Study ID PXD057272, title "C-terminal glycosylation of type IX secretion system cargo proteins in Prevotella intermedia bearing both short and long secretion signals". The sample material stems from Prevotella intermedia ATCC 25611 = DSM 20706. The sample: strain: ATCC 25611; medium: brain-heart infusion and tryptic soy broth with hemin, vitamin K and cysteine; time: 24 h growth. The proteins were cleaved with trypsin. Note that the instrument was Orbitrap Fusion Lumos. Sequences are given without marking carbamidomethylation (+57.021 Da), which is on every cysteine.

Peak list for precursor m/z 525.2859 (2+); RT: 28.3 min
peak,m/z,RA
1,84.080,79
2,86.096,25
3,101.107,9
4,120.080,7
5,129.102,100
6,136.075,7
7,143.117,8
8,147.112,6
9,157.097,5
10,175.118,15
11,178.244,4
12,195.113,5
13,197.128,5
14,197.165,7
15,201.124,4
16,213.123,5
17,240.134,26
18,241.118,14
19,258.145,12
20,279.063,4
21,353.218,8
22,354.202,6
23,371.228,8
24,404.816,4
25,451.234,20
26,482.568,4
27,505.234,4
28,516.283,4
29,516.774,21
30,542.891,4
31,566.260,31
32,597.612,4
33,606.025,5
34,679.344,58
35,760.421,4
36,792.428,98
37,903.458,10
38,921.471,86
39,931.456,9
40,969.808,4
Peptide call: KEIIDM(diox)LR, 90%
Modified residues: dioxidation on M6
Formula: C44H80N12O15S
Theoretical neutral mass: 1048.5587 Da
Intensity explained: 73%
Bond coverage: 6 of 7
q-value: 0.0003
Stretches of unproven order: M6-L7
Labelled peaks:
imm. K-NH3 84.080
imm. L/I 86.096
a1 101.107
y1 175.118
b2-H2O 240.134
b2-NH3 241.118
b2 258.145
int DM(diox) 279.063
b3-H2O 353.218
b3-NH3 354.202
b3 371.228
y3 451.234
int IIDM(diox) 505.234
precursor-H2O++ 516.283
precursor-NH3++ 516.774
y4 566.260
y5 679.344
y6 792.428
y7-H2O 903.458
y7 921.471